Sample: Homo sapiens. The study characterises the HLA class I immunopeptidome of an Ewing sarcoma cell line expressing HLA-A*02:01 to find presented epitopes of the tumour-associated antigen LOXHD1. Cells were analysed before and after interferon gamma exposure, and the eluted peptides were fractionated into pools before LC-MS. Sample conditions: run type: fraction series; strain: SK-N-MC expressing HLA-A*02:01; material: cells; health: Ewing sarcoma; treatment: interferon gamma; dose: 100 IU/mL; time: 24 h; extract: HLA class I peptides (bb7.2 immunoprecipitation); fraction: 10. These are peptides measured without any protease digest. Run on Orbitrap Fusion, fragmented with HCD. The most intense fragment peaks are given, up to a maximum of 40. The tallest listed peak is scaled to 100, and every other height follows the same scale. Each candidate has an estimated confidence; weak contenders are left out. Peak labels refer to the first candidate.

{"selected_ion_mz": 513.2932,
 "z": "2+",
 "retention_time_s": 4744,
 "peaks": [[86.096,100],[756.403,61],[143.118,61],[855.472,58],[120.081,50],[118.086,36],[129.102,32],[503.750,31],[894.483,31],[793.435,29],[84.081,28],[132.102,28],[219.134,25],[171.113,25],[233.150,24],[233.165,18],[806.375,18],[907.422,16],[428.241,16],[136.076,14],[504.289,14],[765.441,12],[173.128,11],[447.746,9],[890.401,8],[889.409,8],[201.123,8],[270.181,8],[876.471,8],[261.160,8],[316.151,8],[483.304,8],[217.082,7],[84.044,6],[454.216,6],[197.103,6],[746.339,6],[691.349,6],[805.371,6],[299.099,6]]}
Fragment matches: imm L/I at 86.096, imm F at 120.081, y1 at 132.102, imm Y at 136.076, a2 at 143.118, b2 at 171.113, y2 at 233.150, b3 at 270.181, y7^2 at 428.241, b8^2 at 447.746, b5 at 483.304, p-H2O^2 at 504.289, y6 at 756.403, a7 at 765.441, b7 at 793.435, y7 at 855.472, b8-H2O at 876.471, b8 at 894.483
Putative peptide: GLVGRYFTI, probability 0.98
Mods: none; Molecular formula: C49H76N12O12; Theoretical neutral mass: 1024.5706 Da; Precursor mass error: +1.2 ppm; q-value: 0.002; Protein: Protocadherin gamma-C3 (PCDHGC3, Q9UN70); Organism: Homo sapiens; Order taken from the database: G1-L2, G4-R5, Y6-F7